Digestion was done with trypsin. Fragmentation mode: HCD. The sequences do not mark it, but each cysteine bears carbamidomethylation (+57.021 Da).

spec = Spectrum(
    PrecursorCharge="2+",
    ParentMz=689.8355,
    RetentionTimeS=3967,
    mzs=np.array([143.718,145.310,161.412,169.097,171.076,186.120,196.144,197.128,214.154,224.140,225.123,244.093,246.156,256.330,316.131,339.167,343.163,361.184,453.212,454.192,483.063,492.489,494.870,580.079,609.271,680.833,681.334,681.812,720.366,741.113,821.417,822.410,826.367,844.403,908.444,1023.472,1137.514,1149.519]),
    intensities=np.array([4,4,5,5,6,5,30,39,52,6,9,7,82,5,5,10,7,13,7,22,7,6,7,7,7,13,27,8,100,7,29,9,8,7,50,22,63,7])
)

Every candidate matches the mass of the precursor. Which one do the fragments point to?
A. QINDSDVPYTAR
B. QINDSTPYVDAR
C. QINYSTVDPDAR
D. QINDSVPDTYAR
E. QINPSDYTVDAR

Candidate B.

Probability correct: 99%
Labelled peaks: 246.156: y2 | 361.184: y3 | 720.366: y6 | 821.417: y7 | 908.444: y8 | 1023.472: y9 | 1137.514: y10 | 224.140: b2-H2O | 225.123: b2-NH3 | 339.167: b3-NH3 | 453.212: b4-H2O | 454.192: b4-NH3 | 214.154: a2 | 680.833: precursor-H2O^2+ | 343.163: int. IND